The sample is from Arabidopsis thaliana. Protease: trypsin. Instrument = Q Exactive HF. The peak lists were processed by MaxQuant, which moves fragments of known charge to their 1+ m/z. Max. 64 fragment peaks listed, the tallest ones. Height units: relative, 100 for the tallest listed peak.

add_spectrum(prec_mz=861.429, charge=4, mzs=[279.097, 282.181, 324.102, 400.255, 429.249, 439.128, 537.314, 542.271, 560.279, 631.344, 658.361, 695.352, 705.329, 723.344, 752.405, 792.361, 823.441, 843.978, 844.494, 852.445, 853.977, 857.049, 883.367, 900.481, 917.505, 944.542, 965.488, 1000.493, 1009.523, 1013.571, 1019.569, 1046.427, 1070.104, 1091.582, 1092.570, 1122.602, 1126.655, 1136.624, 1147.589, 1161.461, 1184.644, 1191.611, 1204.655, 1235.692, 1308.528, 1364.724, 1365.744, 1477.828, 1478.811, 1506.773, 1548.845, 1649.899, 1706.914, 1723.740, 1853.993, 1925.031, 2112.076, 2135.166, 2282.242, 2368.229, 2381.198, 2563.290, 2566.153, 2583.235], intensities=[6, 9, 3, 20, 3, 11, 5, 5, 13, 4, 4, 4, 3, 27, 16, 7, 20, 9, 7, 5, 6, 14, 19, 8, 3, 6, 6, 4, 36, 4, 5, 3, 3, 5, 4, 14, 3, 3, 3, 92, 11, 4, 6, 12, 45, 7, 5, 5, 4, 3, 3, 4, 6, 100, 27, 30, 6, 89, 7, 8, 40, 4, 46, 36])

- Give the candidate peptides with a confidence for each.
  1. RSNTTYC[Carbamidomethyl]YDFPLAFGTALELLWASQHPGVK | 99%

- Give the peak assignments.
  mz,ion
400.26,y4
537.31,y5
752.41,y7
823.44,y8
1009.52,y9
1122.60,y10
1235.69,y11
1364.72,y12
1477.83,y13
1548.85,y14
1649.90,y15
1706.91,y16
1853.99,y17
1925.03,y18
1019.57,y19^2
2135.17,y20
2282.24,y21
560.28,b5
723.34,b6
883.37,b7
1046.43,b8
1161.46,b9
1308.53,b10
542.27,b5-H2O
705.33,b6-H2O
695.35,a6
279.10,internal YD
282.18,internal PLA
324.10,internal YC[Carbamidomethyl]
429.25,internal FPLA
439.13,internal C[Carbamidomethyl]YD

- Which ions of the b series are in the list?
  b5, b6, b7, b8, b9 and b10.

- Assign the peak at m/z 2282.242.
  Ion y21 is the peak at m/z 2282.242: the last 21 residues (FPLAFGTALELLWASQHPGVK), charge 1+.

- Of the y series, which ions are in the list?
  y4, y5, y7, y8, y9, y10, y11, y12, y13, y14, y15, y16, y17, y18, y19, y20 and y21.